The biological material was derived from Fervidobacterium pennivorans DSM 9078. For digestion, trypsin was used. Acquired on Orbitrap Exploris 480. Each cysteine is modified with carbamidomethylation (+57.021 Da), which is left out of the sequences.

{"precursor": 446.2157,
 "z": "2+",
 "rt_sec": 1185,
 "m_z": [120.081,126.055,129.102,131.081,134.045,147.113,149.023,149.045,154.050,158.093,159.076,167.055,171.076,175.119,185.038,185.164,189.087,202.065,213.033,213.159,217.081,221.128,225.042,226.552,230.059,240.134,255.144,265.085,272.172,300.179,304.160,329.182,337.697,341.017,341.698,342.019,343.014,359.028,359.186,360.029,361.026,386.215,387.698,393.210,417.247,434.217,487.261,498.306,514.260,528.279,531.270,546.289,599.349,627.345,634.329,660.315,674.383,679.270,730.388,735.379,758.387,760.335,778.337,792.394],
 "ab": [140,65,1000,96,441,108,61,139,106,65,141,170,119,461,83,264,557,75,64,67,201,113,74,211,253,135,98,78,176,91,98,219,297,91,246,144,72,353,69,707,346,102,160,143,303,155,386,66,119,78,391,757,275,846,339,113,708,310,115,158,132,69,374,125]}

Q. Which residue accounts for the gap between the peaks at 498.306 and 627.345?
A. Measured gap 129.039 versus residue mass 129.043: a match to glutamate (E).

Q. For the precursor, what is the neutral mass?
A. 890.417 Da [(m/z − 1.00728) × 2].

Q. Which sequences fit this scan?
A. {"IVREEMD": "highly likely, 95%"}

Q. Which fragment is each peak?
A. 134.045 is y1; 265.085 is y2; 679.270 is y5; 778.337 is y6; 213.159 is b2; 498.306 is b4; 627.345 is b5; 758.387 is b6; 760.335 is y6-H2O; 185.164 is a2; 599.349 is a5; 730.388 is a6

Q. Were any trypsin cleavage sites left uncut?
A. It contains 1, located after R3.

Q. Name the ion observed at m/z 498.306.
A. m/z 498.306 is due to b4, that is, the first 4 residues (IVRE), charge 1+.

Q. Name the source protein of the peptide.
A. Proline--tRNA ligase (proS, H9UAR4), residues 56 to 62.

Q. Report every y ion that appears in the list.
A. y1, y2, y5 and y6.